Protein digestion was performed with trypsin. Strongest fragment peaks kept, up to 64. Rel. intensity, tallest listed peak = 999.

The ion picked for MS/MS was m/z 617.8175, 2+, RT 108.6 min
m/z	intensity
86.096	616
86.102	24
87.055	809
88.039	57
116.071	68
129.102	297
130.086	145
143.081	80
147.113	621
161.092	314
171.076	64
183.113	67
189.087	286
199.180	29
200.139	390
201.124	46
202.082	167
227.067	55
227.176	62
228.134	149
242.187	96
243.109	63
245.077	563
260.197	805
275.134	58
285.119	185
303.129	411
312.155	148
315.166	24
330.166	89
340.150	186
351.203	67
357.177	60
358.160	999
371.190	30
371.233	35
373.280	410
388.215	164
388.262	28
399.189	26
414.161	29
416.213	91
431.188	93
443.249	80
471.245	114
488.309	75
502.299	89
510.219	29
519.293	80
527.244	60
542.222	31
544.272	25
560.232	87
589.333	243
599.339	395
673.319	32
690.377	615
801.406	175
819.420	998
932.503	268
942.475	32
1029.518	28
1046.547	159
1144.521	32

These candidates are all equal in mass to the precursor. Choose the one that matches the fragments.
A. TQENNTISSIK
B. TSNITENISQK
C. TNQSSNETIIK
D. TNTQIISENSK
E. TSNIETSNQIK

E, peptide TSNIETSNQIK. b and y ions with a match: 2 for A, 8 for B, 4 for C, 1 for D and 11 for E.

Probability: 99%
Peaks accounted for: 147.113: y1; 260.197: y2; 502.299: y4; 589.333: y5; 690.377: y6; 819.420: y7; 932.503: y8; 1046.547: y9; 189.087: b2; 303.129: b3; 416.213: b4; 129.102: y1-18; 130.086: y1-17; 242.187: y2-18; 371.233: y3-17; 801.406: y7-18; 1029.518: y9-17; 171.076: b2-18; 285.119: b3-18; 399.189: b4-17; 527.244: b5-18; 161.092: a2; 275.134: a3; 200.139: internal NI-28; 202.082: internal SN; 228.134: internal NI; 243.109: internal NQ; 315.166: internal SNI; 357.177: internal NIE; 431.188: internal TSNQ; 86.096: imm L/I; 87.055: imm N